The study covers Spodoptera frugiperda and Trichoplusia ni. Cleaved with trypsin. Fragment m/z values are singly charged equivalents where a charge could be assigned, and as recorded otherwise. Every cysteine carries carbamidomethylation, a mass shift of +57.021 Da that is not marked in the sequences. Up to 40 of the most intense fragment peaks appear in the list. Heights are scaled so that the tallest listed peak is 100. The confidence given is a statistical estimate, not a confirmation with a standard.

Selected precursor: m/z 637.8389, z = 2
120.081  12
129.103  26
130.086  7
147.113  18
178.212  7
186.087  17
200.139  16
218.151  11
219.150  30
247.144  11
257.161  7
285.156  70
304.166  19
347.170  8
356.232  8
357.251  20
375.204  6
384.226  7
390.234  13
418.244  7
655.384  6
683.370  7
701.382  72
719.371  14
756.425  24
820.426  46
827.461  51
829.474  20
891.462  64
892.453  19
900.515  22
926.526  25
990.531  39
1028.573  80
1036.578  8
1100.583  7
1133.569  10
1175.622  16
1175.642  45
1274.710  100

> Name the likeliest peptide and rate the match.
VGQVATTNM[+15.9949]PLK (0.90)

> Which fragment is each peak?
* 285.156 = b3+
* 891.462 = y8+
* 827.461 = y8-CH4SO+
* 820.426 = y7+
* 990.531 = y9+
* 129.103 = a2+
* 756.425 = y7-CH4SO+
* 357.251 = y3+
* 147.113 = y1+
* 1175.622 = y11+
* 719.371 = y6+
* 356.232 = a4+
* 384.226 = b4+
* 257.161 = a3+
* 1100.583 = y10-H2O+
* 130.086 = y1-NH3+